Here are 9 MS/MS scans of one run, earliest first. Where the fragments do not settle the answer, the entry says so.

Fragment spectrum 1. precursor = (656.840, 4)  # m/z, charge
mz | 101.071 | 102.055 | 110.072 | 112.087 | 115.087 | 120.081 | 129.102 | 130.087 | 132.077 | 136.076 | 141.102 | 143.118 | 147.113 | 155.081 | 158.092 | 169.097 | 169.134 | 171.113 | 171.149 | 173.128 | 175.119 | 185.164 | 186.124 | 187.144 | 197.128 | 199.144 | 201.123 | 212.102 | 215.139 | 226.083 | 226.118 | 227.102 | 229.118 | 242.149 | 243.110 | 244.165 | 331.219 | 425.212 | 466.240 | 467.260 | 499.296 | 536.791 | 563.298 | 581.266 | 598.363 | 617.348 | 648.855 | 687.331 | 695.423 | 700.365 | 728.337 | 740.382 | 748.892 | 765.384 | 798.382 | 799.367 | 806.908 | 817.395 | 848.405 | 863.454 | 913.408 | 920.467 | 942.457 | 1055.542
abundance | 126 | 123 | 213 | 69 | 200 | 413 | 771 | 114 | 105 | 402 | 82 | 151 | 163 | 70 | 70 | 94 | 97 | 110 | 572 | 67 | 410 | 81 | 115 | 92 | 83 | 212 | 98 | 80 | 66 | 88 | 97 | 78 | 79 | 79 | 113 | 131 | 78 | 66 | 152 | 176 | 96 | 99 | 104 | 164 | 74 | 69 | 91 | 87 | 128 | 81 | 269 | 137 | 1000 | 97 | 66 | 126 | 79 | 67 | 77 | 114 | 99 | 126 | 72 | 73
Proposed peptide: VVNQGTGKDLDPNNVIIEQEERR selected as M+1 (60%) or VVN(deam)QGTGKDLDPNNVIIEQEERR (20%) or VVNQ(deam)GTGKDLDPNNVIIEQEERR (10%)
Species: Homo sapiens; Precursor neutral mass: 2623.331 Da (M+1 peak)
Annotated peaks, assuming the first:
- 101.071: immonium Q
- 102.055: immonium E
- 112.087: immonium R-NH3
- 158.092: y1-NH3
- 171.149: a2
- 175.119: y1
- 199.144: b2
- 331.219: y2
- 425.212: internal-PNNV
- 536.791: y8²⁺
- 700.365: y11²⁺
- 740.382: y12-NH3²⁺
- 748.892: y12²⁺
- 920.467: y15²⁺
- 942.457: y7-NH3
- 1055.542: y8-NH3

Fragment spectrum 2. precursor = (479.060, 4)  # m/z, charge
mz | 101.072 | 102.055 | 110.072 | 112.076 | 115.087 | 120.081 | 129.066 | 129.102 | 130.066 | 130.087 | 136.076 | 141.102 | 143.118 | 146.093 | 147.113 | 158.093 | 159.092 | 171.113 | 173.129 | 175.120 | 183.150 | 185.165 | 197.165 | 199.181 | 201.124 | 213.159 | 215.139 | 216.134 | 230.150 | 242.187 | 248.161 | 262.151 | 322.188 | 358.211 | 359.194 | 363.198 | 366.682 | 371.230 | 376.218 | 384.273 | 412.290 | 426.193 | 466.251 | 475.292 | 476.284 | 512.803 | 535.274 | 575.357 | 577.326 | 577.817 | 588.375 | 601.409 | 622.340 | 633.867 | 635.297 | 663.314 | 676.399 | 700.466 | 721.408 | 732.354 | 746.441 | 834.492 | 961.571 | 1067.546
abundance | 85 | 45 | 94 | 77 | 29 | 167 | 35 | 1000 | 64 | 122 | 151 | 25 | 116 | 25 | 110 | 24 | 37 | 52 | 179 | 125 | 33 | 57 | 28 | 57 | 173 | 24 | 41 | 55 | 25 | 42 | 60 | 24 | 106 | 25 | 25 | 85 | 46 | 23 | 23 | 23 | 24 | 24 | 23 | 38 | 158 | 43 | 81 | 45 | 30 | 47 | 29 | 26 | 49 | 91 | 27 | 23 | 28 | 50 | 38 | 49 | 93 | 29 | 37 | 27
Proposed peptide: IKLGLKSLVSKGTLVQTK (45%) or IKLGIKSLVSKGTLVQTK (45%)
Precursor neutral mass: 1912.211 Da
Annotated peaks, assuming the first:
- 101.072: immonium Q
- 129.102: y1-H2O
- 130.087: y1-NH3
- 147.113: y1
- 230.150: y2-H2O
- 242.187: b2
- 248.161: y2
- 358.211: y3-H2O
- 359.194: y3-NH3
- 376.218: y3
- 412.290: b4
- 475.292: y4
- 588.375: y5
- 746.441: y7
- 961.571: y9

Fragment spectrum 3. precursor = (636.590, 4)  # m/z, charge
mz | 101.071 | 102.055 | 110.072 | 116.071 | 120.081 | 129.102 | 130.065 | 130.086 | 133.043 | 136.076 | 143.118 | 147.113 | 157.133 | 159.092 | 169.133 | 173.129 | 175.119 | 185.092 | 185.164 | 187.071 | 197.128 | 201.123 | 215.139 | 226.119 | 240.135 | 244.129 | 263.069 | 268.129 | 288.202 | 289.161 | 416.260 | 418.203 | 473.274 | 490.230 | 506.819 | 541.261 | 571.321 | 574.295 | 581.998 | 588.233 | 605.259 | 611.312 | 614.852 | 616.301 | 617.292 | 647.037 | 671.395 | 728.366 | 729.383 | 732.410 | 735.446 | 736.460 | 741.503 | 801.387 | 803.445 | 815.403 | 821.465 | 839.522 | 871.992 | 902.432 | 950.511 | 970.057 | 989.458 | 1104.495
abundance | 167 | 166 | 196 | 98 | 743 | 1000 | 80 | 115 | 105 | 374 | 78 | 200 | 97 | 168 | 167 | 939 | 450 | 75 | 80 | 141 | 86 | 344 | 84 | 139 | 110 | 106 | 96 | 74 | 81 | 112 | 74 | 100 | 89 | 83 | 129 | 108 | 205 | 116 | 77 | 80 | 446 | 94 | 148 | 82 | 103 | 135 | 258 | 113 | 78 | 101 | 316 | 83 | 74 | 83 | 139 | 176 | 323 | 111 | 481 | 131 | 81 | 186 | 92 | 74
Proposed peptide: KDM(ox)VDPVTGDKLTDRDIIVLQR (90%)
Calculated monoisotopic mass: 2542.3425 Da; Intensity explained: 34%; Species: Homo sapiens; Precursor neutral mass: 2542.331 Da
Annotated peaks:
- 101.071: immonium Q
- 175.119: y1
- 226.119: b2-H2O
- 244.129: b2
- 416.260: y3
- 490.230: b4
- 506.819: y8²⁺
- 541.261: b5-CH4SO
- 588.233: b5-NH3
- 605.259: b5
- 614.852: y10²⁺
- 647.037: y17³⁺
- 671.395: y11²⁺
- 735.446: y12²⁺
- 741.503: y6
- 801.387: b7
- 821.465: y14²⁺
- 871.992: y15²⁺
- 902.432: b8
- 970.057: y17²⁺

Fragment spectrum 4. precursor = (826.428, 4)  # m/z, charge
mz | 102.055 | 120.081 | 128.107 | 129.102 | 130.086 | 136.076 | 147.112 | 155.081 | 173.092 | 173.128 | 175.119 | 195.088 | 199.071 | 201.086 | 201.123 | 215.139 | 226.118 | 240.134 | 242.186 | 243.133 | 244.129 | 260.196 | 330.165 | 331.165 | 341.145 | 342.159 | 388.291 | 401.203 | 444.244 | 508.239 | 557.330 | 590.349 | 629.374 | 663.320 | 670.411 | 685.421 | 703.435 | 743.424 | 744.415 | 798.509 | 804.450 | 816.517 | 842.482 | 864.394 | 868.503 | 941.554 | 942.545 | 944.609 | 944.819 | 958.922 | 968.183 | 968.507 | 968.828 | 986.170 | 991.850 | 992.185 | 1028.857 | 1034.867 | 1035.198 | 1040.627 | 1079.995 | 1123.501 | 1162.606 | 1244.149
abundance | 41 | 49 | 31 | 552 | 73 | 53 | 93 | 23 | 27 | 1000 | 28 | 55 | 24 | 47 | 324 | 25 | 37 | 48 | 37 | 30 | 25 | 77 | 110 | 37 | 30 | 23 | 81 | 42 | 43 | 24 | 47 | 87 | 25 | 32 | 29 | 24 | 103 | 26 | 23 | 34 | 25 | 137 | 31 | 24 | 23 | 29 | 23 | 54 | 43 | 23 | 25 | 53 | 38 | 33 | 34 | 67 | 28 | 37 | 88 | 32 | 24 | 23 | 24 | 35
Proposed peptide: SLEAASEKYSEKEDKYEEEIKLLSDKLK (99%)
Calculated monoisotopic mass: 3301.6817 Da; Intensity explained: 78%; Species: Homo sapiens; Precursor neutral mass: 3301.683 Da
Annotated peaks:
- 102.055: immonium E
- 129.102: y1-H2O
- 130.086: y1-NH3
- 136.076: immonium Y
- 147.112: y1
- 173.092: internal-EA-CO
- 173.128: a2
- 201.086: internal-EA
- 201.123: b2
- 215.139: internal-LE-CO
- 242.186: y2-H2O
- 243.133: internal-LE
- 244.129: internal-DK
- 260.196: y2
- 330.165: b3
- 388.291: y3
- 401.203: b4
- 444.244: internal-LSDK
- 508.239: internal-SEKY
- 590.349: y5
- 685.421: y6-H2O
- 703.435: y6
- 798.509: y7-H2O
- 804.450: y13²⁺
- 816.517: y7
- 868.503: y14²⁺
- 944.609: y8
- 991.850: y25³⁺
- 992.185: y25³⁺ iso1
- 1034.867: y26³⁺
- 1035.198: y26³⁺ iso1
- 1123.501: b19²⁺
- 1162.606: y19²⁺
- 1244.149: y20²⁺

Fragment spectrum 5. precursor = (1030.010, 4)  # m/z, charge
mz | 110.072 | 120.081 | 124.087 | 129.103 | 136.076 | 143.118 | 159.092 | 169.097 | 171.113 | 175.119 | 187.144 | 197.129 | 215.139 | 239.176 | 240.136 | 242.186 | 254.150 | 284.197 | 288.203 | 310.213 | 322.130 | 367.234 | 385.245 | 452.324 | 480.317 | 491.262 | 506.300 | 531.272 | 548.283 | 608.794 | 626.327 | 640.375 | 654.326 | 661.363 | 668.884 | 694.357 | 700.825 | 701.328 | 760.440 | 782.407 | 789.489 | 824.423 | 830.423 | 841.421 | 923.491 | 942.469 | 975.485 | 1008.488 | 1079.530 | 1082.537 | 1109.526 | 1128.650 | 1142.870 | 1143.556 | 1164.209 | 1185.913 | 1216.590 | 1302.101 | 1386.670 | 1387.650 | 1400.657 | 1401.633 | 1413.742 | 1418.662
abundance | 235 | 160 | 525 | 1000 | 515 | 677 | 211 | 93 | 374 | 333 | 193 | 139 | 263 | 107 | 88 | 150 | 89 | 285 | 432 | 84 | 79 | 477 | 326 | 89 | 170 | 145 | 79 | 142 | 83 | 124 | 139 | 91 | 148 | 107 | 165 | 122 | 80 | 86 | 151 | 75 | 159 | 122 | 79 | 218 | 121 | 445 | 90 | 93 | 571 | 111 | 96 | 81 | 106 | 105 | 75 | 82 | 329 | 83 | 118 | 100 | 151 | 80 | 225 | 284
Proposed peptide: GILTLKYPMEHGIITNWDDM(ox)EKIWHHTFYNELR (40%) or GILTLKYPM(ox)EHGIITNWDDMEKIWHHTFYNELR (30%) or GILTLKYPMEHGIITNWDDMEKIW(ox)HHTFYNELR (20%)
Precursor neutral mass: 4116.011 Da
Annotated peaks, assuming the first:
- 110.072: immonium H
- 120.081: immonium F
- 136.076: immonium Y
- 143.118: a2
- 159.092: immonium W
- 171.113: b2
- 175.119: y1
- 187.144: internal-LT-CO
- 197.129: internal-LT-H2O
- 215.139: internal-LT
- 242.186: internal-LK
- 284.197: b3
- 288.203: y2
- 367.234: b4-H2O
- 385.245: b4
- 480.317: b5-H2O
- 506.300: internal-TLKY
- 608.794: y9²⁺
- 694.357: y5
- 789.489: b7
- 841.421: y6
- 942.469: y7
- 1079.530: y8
- 1216.590: y9

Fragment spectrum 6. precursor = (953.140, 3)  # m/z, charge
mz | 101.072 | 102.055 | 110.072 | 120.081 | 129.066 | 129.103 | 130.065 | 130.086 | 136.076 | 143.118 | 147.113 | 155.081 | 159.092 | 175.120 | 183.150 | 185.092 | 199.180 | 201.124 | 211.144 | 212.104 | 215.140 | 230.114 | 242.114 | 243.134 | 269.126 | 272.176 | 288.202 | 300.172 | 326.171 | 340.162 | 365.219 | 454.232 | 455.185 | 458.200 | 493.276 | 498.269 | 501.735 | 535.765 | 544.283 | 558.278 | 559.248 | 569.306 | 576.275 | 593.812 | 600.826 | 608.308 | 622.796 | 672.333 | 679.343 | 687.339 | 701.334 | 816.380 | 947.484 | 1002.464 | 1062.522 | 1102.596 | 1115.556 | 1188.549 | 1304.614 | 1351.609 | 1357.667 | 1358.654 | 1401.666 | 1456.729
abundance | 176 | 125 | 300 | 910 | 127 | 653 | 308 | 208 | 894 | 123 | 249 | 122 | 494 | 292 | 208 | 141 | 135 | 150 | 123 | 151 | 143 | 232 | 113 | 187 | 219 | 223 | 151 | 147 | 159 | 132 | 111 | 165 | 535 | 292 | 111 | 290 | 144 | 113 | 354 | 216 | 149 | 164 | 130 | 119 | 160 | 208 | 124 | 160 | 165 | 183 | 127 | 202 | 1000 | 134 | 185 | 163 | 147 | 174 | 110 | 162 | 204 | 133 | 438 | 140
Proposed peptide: ARDDTKEWLIEVPGNADPLEDQFAK (99%)
Calculated monoisotopic mass: 2856.3930 Da; Intensity explained: 60%; Species: Homo sapiens; Precursor neutral mass: 2856.398 Da
Annotated peaks:
- 101.072: immonium Q
- 102.055: immonium E
- 120.081: immonium F
- 129.103: y1-H2O
- 130.086: y1-NH3
- 147.113: y1
- 155.081: internal-PG
- 159.092: immonium W
- 183.150: internal-PL-CO
- 201.124: y2-NH3
- 211.144: internal-PL
- 215.140: internal-IE-CO
- 243.134: internal-IE
- 269.126: internal-PGN
- 272.176: internal-WL-CO
- 300.172: internal-WL
- 326.171: internal-EVP
- 340.162: internal-PGNA
- 365.219: y3
- 458.200: b4
- 493.276: y4
- 501.735: b8²⁺
- 558.278: b9²⁺
- 559.248: b5
- 608.308: y5
- 679.343: b11²⁺
- 687.339: b6
- 701.334: y13²⁺
- 816.380: b7
- 947.484: y8
- 1002.464: b8
- 1062.522: y9
- 1115.556: b9
- 1304.614: y12
- 1357.667: b11
- 1401.666: y13
- 1456.729: b12

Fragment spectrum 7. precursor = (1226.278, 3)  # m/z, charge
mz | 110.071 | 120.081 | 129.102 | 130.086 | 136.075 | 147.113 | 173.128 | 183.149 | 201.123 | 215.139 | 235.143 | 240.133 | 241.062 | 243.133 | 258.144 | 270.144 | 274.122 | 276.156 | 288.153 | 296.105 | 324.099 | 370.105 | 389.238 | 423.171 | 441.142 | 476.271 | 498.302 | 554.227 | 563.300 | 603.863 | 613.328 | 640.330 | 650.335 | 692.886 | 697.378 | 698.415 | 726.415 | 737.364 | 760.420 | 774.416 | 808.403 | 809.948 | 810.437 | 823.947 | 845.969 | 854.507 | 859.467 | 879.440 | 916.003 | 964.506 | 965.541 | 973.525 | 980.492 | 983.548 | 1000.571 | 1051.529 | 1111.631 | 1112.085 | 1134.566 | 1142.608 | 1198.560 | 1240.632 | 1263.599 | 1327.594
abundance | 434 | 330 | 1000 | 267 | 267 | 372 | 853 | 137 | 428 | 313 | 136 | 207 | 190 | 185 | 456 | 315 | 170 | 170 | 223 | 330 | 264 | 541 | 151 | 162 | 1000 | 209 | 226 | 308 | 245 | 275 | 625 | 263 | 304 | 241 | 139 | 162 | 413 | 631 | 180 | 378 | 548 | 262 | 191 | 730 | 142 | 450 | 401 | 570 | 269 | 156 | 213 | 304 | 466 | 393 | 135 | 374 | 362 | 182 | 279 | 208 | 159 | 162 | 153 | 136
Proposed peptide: EIVRDIKEKLC(cam)YVALDFEQEM(ox)ATAASSSSLEK (99%)
Calculated monoisotopic mass: 3675.8012 Da; Intensity explained: 77%; Precursor neutral mass: 3675.812 Da
Annotated peaks:
- 120.081: immonium F
- 129.102: y1-H2O
- 130.086: y1-NH3
- 136.075: immonium Y
- 147.113: y1
- 173.128: internal-SL-CO
- 201.123: internal-SL
- 215.139: a2
- 243.133: b2
- 258.144: y2-H2O
- 270.144: internal-SSL-H2O
- 274.122: internal-LC(cam)
- 276.156: y2
- 288.153: internal-SSL
- 296.105: internal-C(cam)Y-CO
- 324.099: internal-C(cam)Y
- 389.238: y3
- 423.171: internal-C(cam)YV
- 476.271: y4
- 498.302: b4
- 563.300: y5
- 603.863: b10-H2O²⁺
- 613.328: b5
- 650.335: y6
- 692.886: b11²⁺
- 698.415: a6
- 726.415: b6
- 737.364: y7
- 774.416: b12²⁺
- 808.403: y8
- 823.947: b13²⁺
- 854.507: b7
- 859.467: b14²⁺
- 879.440: y9
- 916.003: b15²⁺
- 964.506: b16-H2O²⁺
- 965.541: b8-H2O
- 973.525: b16²⁺
- 980.492: y10
- 983.548: b8
- 1051.529: y11
- 1111.631: b9
- 1134.566: y12-CH4SO
- 1198.560: y12
- 1263.599: y13-CH4SO
- 1327.594: y13

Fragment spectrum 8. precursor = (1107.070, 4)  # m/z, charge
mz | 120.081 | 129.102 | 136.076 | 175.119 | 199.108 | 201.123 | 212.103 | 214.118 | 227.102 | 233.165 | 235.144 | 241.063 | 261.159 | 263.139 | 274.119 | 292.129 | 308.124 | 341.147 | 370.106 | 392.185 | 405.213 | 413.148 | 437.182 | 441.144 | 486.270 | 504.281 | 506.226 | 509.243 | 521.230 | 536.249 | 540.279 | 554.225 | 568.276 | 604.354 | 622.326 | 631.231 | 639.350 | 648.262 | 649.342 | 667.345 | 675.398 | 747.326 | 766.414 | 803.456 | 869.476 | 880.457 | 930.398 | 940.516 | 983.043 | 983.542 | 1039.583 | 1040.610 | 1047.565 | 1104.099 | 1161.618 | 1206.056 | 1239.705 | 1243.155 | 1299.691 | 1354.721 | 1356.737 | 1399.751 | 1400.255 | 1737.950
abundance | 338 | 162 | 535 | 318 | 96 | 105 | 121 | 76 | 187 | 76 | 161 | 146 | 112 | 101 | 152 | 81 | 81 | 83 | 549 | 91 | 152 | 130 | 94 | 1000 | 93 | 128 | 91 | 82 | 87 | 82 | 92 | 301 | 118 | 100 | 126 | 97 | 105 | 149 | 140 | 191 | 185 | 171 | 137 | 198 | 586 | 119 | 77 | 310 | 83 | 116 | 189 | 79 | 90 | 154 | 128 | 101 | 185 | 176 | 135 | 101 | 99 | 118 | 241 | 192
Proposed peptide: VYGSFLVNPESGYNVSLLYDLENLPASKDSIVHQAGMLKR selected as M+1 (75%) or VYGSFLVNPESGYN(deam)VSLLYDLENLPASKDSIVHQAGMLKR (15%)
Species: Homo sapiens; Precursor neutral mass: 4424.251 Da (M+1 peak)
Annotated peaks, assuming the first:
- 120.081: immonium F
- 136.076: immonium Y
- 175.119: y1
- 199.108: internal-PE-CO
- 201.123: internal-SL
- 212.103: internal-NP
- 214.118: internal-VN
- 227.102: internal-PE
- 233.165: internal-FL-CO
- 235.144: a2
- 261.159: internal-FL
- 263.139: b2
- 274.119: internal-GSF-H2O
- 292.129: internal-GSF
- 308.124: internal-YGS
- 341.147: internal-NPE
- 392.185: internal-LYD
- 405.213: internal-GSFL
- 536.249: b5-H2O
- 604.354: y5
- 639.350: a6
- 648.262: internal-PESGYN
- 667.345: b6
- 675.398: y6
- 766.414: b7
- 803.456: y7
- 869.476: y16²⁺
- 880.457: b8
- 940.516: y8
- 983.043: y18²⁺
- 983.542: y18²⁺ iso1
- 1039.583: y9
- 1047.565: y19²⁺
- 1104.099: y20²⁺
- 1161.618: y21²⁺
- 1239.705: y11
- 1243.155: y22²⁺
- 1299.691: y23²⁺
- 1354.721: y12
- 1399.751: y25²⁺
- 1400.255: y25²⁺ iso1
- 1737.950: y16

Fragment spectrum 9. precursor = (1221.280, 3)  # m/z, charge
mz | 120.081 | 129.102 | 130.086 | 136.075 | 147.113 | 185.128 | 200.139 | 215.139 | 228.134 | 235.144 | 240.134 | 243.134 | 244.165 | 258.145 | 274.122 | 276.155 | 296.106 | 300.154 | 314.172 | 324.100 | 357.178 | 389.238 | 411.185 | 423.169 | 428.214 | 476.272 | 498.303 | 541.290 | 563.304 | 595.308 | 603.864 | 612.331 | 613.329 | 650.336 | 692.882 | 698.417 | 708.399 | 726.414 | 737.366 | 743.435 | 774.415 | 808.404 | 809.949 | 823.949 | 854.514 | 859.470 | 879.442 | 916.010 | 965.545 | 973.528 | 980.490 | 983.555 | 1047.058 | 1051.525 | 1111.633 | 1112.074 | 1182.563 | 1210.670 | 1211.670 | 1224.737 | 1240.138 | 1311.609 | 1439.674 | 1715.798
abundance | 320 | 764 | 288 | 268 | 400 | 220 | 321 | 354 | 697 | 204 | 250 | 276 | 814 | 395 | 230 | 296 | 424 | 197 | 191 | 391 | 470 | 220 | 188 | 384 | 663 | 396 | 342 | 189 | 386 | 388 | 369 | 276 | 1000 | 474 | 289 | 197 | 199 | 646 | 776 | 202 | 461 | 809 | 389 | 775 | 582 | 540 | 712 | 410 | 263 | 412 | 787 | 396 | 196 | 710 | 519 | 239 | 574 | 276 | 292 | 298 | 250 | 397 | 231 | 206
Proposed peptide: EIVRDIKEKLC(cam)YVALDFEQEMATAASSSSLEK selected as M+1 (90%)
Calculated monoisotopic mass: 3659.8063 Da; Intensity explained: 74%; Precursor neutral mass: 3660.818 Da (M+1 peak)
Annotated peaks:
- 120.081: immonium F
- 129.102: y1-H2O
- 130.086: y1-NH3
- 136.075: immonium Y
- 147.113: y1
- 185.128: internal-AL
- 215.139: a2
- 243.134: b2
- 258.145: y2-H2O
- 274.122: internal-LC(cam)
- 276.155: y2
- 296.106: internal-C(cam)Y-CO
- 300.154: internal-ALD
- 324.100: internal-C(cam)Y
- 389.238: y3
- 423.169: internal-C(cam)YV
- 476.272: y4
- 498.303: b4
- 563.304: y5
- 603.864: b10-H2O²⁺
- 613.329: b5
- 650.336: y6
- 692.882: b11²⁺
- 698.417: a6
- 708.399: b6-H2O
- 726.414: b6
- 737.366: y7
- 774.415: b12²⁺
- 808.404: y8
- 823.949: b13²⁺
- 854.514: b7
- 859.470: b14²⁺
- 879.442: y9
- 916.010: b15²⁺
- 965.545: b8-H2O
- 973.528: b16²⁺
- 980.490: y10
- 983.555: b8
- 1047.058: b17²⁺
- 1051.525: y11
- 1182.563: y12
- 1224.737: b10
- 1240.138: b20²⁺
- 1311.609: y13
- 1439.674: y14

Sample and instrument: The origin of the sample is Homo sapiens. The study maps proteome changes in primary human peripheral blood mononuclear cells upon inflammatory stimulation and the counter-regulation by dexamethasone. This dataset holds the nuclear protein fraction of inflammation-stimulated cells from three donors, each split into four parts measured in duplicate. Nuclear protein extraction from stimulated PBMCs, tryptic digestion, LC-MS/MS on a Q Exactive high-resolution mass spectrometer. Experimental condition: material: peripheral blood mononuclear cells; treatment: inflammatory stimulation; extract: nuclear proteins; method: Q Exactive LC-MS/MS. The sample was digested using trypsin. Fragmentation was carried out by HCD.